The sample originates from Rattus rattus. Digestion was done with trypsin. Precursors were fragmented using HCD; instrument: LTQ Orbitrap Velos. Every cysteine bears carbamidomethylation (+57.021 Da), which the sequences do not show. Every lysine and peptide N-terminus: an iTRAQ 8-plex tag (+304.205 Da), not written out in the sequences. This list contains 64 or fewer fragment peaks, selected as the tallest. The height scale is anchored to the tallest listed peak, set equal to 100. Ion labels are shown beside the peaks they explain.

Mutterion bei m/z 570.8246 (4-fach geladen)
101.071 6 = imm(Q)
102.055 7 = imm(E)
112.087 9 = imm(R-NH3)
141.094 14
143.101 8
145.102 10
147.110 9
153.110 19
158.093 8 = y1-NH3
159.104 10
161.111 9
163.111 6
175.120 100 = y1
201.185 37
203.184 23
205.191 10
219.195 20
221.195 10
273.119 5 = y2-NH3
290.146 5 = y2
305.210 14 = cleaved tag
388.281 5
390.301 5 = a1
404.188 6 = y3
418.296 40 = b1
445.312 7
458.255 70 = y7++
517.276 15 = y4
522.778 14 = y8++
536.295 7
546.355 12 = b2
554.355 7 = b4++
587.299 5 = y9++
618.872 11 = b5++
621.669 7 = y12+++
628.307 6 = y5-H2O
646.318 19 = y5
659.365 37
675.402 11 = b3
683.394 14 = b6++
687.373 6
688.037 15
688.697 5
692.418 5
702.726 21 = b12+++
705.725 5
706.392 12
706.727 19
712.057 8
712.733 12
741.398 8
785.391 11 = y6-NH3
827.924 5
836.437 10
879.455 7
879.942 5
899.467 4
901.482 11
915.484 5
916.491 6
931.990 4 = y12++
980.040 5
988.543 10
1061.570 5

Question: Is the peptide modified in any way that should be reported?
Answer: None.

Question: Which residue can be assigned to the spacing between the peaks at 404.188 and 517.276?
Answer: Observed 113.088, residue mass 113.084, matched to leucine or isoleucine (L/I).

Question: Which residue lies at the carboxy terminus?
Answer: Arginine, i.e. R.

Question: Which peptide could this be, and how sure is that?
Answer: LQEKEELRELNDR (confidence 0.99)

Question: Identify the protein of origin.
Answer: Lamin-B1 (Lmnb1, P70615, Rattus norvegicus), residues 30 to 42 (not unique: other genes encoding it, 2).

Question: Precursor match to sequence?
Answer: Calculated m/z 570.8246 implies an error of -0.1 ppm.

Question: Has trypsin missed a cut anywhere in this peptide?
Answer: 2 found, after K4 and R8.

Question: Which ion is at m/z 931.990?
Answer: That peak, m/z 931.990, is y12++: the last 12 residues (QEKEELRELNDR), charge 2+.